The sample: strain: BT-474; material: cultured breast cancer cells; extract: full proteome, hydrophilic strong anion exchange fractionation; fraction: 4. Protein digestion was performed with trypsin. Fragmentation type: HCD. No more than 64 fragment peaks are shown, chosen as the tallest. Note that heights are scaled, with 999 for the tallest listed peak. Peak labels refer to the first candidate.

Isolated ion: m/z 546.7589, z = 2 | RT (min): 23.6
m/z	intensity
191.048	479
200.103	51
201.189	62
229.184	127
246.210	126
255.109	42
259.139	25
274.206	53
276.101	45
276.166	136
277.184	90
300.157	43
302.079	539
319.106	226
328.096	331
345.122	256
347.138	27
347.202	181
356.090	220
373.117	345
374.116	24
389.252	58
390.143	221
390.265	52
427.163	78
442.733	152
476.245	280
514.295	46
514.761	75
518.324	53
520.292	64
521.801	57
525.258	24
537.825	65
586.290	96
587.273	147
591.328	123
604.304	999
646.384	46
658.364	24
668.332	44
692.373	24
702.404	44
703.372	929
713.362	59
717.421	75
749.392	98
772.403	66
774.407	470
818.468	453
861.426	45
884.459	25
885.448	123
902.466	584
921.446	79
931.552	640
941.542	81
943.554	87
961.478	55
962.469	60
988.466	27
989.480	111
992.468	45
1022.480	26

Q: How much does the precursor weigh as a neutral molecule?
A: In daltons, 1091.503, from (m/z − 1.00728) × 2.

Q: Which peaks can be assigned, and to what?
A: 276.166 -> y2 +TR, 347.202 -> y3 +A, 476.245 -> y4 +E, 604.304 -> y5 +Q, 703.372 -> y6 +V, 774.407 -> y7 +A, 902.466 -> y8 +Q, 191.048 -> b1 +(+43.01)-M(+15.99), 319.106 -> b2 +Q, 390.143 -> b3 +A, 259.139 -> y2-NH3, 586.290 -> y5-H2O, 587.273 -> y5-NH3, 884.459 -> y8-H2O, 885.448 -> y8-NH3, 442.733 -> y8-H2O++, 255.109 -> b2-CH4SO, 302.079 -> b2-NH3, 373.117 -> b3-NH3, 514.761 -> p-CH4SO++, 200.103 -> internal QA

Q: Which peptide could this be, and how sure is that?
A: (+43.01)-M(+15.99)QAVQEATR
Est. probability: 0.99
Close rivals: n/a

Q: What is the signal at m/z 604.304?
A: m/z 604.304 is y5: the last 5 residues (QEATR), charge 1+.